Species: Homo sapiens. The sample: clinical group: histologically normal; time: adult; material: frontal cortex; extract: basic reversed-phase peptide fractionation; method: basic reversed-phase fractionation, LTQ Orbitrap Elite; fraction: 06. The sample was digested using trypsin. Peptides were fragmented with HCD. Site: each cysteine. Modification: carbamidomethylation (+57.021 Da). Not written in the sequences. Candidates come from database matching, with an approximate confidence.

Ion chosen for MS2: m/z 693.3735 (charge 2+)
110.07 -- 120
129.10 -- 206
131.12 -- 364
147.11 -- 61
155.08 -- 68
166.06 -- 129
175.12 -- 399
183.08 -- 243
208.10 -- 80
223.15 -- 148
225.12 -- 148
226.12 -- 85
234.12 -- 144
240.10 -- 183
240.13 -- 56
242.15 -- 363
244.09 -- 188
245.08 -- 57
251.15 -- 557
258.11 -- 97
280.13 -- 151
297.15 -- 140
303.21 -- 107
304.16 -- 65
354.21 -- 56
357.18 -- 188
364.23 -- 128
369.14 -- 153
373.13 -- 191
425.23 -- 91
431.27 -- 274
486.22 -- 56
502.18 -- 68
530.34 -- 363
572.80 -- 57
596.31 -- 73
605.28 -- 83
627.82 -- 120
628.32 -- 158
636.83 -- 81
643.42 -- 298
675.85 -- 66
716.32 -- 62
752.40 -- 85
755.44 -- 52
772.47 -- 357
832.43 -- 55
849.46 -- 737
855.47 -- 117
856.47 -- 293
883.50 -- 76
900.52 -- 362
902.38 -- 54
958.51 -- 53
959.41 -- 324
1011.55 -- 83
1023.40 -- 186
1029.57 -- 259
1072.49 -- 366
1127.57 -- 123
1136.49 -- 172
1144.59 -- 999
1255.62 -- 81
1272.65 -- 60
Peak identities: 175.12 is y1 +R, 303.21 is y2 +K, 431.27 is y3 +Q, 530.34 is y4 +V, 643.42 is y5 +I, 772.47 is y6 +E, 900.52 is y7 +Q, 1029.57 is y8 +E, 1144.59 is y9 +D, 572.80 is y9++, 1272.65 is y10 +Q, 636.83 is y10++, 242.15 is b2 +LQ, 357.18 is b3 +D, 486.22 is b4 +E, 755.44 is y6-NH3, 883.50 is y7-NH3, 1011.55 is y8-H2O, 1127.57 is y9-NH3, 1255.62 is y10-NH3, 627.82 is y10-H2O++, 628.32 is y10-NH3++, 225.12 is b2-NH3, 240.10 is int(EQ-H2O), 244.09 is int(QD), 245.08 is int(DE), 258.11 is int(EQ), 373.13 is int(QDE), 502.18 is int(DEQE)
Proposed sequence: LQDEQEIVQKR (almost certain)
Mods: none
Calculated monoisotopic mass: 1384.7310 Da
Share of listed intensity explained: 50%
Bonds covered: 10 of 10
Observed mass: 1384.732 Da